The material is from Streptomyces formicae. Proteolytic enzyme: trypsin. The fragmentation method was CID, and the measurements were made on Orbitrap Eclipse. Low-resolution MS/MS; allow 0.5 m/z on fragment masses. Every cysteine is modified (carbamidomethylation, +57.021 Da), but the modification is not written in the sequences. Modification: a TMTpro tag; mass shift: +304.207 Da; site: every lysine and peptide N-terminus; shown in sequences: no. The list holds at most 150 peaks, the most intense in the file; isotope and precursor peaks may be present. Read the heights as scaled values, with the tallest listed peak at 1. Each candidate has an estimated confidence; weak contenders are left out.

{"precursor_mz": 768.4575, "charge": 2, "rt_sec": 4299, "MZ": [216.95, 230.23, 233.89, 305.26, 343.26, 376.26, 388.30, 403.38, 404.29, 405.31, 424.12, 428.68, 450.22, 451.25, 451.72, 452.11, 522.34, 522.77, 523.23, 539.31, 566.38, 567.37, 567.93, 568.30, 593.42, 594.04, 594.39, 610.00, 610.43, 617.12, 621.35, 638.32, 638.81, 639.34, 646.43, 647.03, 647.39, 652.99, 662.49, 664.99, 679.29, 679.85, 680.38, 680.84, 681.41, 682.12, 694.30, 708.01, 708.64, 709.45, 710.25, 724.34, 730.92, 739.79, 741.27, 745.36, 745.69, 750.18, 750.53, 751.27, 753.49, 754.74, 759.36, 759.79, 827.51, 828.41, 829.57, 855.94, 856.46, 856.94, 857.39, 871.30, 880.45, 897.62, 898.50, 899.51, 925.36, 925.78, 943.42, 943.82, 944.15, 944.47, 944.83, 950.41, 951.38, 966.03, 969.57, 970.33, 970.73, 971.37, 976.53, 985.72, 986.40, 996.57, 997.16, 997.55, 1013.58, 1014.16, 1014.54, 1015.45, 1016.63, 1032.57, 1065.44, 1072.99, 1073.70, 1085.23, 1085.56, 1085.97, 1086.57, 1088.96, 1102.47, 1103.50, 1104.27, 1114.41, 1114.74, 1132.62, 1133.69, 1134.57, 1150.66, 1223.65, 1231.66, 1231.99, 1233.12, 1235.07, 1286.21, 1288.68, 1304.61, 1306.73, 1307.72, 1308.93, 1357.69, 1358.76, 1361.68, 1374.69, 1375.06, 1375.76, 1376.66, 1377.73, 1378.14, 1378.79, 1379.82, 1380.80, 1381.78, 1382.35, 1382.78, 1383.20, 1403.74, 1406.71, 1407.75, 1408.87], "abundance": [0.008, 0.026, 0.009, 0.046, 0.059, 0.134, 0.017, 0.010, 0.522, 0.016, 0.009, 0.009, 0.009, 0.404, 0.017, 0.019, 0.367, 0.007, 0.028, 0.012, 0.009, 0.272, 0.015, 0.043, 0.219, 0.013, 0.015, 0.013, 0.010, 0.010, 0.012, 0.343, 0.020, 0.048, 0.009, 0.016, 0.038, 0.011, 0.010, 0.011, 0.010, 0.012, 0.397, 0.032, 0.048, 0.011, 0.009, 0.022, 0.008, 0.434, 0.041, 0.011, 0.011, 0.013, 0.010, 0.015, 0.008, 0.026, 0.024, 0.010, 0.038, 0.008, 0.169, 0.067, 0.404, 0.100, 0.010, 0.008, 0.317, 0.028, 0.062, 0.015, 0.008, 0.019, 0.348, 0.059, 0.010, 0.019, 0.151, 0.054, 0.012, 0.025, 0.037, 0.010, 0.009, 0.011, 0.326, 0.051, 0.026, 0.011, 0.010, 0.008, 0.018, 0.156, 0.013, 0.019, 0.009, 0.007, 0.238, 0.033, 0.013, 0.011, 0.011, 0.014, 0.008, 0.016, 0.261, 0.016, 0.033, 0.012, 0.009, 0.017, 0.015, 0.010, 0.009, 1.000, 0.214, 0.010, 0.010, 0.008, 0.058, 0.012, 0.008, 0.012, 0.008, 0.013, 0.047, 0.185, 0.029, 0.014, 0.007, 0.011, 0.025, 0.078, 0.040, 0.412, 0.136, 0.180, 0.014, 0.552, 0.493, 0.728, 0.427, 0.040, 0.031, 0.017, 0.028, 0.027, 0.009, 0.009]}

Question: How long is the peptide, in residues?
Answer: The peptide has 9 residues.

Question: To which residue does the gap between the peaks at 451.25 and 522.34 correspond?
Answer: Delta = 71.09; match: alanine (A) (residue mass 71.04).

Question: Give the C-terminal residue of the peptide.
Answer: K = lysine.

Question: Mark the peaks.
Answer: 451.25 [y1 +K]; 522.34 [y2 +A]; 593.42 [y3 +A]; 680.38 [y4 +S]; 827.51 [y5 +F]; 898.50 [y6 +A]; 969.57 [y7 +A]; 1132.62 [y8 +Y]; 404.29 [b1 +V]; 567.37 [b2 +Y]; 638.32 [b3 +A]; 709.45 [b4 +A]; 856.46 [b5 +F]; 943.42 [b6 +S]; 1014.54 [b7 +A]; 1085.56 [b8 +A]; 996.57 [b7-18]; 376.26 [a1]; 759.36 [p-18^2]; 405.31 [b1 iso1]; 710.25 [b4 iso1]; 828.41 [y5 iso1]; 899.51 [y6 iso1]; 1015.45 [b7 iso1]; 1133.69 [y8 iso1]

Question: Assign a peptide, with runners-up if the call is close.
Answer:
1) VYAAFSAAK	confident